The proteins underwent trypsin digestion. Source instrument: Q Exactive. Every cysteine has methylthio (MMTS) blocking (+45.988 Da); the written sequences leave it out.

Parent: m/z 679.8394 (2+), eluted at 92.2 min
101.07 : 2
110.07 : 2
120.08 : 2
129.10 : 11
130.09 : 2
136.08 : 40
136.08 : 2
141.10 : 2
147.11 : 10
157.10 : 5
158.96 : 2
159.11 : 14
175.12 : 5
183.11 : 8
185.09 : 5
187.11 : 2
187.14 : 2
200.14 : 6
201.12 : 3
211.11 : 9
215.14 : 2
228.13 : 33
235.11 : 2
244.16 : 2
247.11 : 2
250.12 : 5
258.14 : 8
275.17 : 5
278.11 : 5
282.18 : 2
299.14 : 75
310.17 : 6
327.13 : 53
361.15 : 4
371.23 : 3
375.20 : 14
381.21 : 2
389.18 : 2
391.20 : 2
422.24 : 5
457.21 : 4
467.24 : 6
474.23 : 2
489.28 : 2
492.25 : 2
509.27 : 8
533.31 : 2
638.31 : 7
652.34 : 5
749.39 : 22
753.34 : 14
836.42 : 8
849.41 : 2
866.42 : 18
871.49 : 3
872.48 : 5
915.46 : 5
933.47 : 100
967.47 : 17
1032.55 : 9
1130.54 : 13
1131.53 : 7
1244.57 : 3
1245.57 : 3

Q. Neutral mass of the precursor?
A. Applying (m/z − 1.00728) × 2 yields 1357.664 Da.

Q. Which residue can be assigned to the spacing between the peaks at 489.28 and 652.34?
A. Between the peaks lies a gap of 163.06, matching tyrosine (Y), for which the residue mass is 163.06.

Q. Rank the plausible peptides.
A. YYVPSPYQVSR - very strong, 98%

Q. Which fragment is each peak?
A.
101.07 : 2 imm. Q
110.07 : 2 unassigned
120.08 : 2 unassigned
129.10 : 11 unassigned
130.09 : 2 unassigned
136.08 : 40 imm. Y
136.08 : 2 unassigned
141.10 : 2 unassigned
147.11 : 10 unassigned
157.10 : 5 internal PS-CO
158.96 : 2 unassigned
159.11 : 14 internal VS-CO
175.12 : 5 y1
183.11 : 8 unassigned
185.09 : 5 internal PS
187.11 : 2 internal VS
187.14 : 2 unassigned
200.14 : 6 unassigned
201.12 : 3 unassigned
211.11 : 9 unassigned
215.14 : 2 unassigned
228.13 : 33 unassigned
235.11 : 2 unassigned
244.16 : 2 unassigned
247.11 : 2 unassigned
250.12 : 5 unassigned
258.14 : 8 unassigned
275.17 : 5 unassigned
278.11 : 5 unassigned
282.18 : 2 unassigned
299.14 : 75 a2
310.17 : 6 unassigned
327.13 : 53 b2
361.15 : 4 unassigned
371.23 : 3 unassigned
375.20 : 14 y6++
381.21 : 2 internal VPSP
389.18 : 2 internal PYQ
391.20 : 2 unassigned
422.24 : 5 unassigned
457.21 : 4 unassigned
467.24 : 6 y8++
474.23 : 2 unassigned
489.28 : 2 y4
492.25 : 2 unassigned
509.27 : 8 unassigned
533.31 : 2 unassigned
638.31 : 7 unassigned
652.34 : 5 y5
749.39 : 22 y6
753.34 : 14 unassigned
836.42 : 8 y7
849.41 : 2 unassigned
866.42 : 18 unassigned
871.49 : 3 unassigned
872.48 : 5 unassigned
915.46 : 5 y8-H2O
933.47 : 100 y8
967.47 : 17 unassigned
1032.55 : 9 y9
1130.54 : 13 unassigned
1131.53 : 7 unassigned
1244.57 : 3 unassigned
1245.57 : 3 unassigned
Another precursor seems to contribute: INYTIDESFQK (2+), giving y1 147.11, b2 228.13, y2 275.17, b3 391.20, y3 422.24, b4 492.25, y4 509.27, y5 638.31, y6 753.34, y7 866.42, y8 967.47, y10 1244.57